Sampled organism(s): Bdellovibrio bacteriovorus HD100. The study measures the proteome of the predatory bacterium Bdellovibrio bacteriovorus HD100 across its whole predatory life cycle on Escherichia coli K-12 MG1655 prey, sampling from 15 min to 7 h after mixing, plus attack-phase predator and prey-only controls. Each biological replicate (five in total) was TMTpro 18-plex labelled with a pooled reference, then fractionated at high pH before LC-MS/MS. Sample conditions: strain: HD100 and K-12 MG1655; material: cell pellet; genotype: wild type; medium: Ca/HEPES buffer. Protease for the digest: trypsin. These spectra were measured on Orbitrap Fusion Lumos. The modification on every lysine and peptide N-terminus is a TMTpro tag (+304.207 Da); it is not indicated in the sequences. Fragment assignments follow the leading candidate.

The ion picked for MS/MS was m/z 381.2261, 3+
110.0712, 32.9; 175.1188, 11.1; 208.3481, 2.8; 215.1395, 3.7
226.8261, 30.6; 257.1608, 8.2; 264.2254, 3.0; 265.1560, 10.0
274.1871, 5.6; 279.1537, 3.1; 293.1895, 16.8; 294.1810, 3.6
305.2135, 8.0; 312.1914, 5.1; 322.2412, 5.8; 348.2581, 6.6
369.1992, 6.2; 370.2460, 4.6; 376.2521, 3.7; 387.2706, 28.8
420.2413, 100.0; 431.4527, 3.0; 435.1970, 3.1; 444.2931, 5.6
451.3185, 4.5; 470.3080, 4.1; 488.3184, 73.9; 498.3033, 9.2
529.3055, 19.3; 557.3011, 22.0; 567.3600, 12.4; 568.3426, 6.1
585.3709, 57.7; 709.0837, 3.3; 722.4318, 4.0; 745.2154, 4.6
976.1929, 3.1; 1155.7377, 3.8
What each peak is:
m/z 175.12: y1 +R
m/z 274.19: y2 +V
m/z 387.27: y3 +L
m/z 488.32: y4 +T
m/z 585.37: y5 +P
m/z 293.19: y5(2+)
m/z 722.43: y6 +H
m/z 420.24: b1 +D
m/z 557.30: b2 +H
m/z 279.15: b2(2+)
m/z 257.16: y2-17
m/z 370.25: y3-17
m/z 470.31: y4-18
m/z 567.36: y5-18
m/z 568.34: y5-17
m/z 369.20: b4-18(2+)
m/z 529.31: a2
m/z 215.14: int(TL)
m/z 294.18: int(PTL-18)
m/z 312.19: int(PTL)
m/z 110.07: Imm-H
m/z 305.21: intact tag
Best hit: DHPTLVR (confident)
PTMs: only the fixed ones; Calculated mass: 1140.6576 Da; Explained intensity: 81%; Bond coverage: 6 of 6; Precursor neutral mass: 1140.656 Da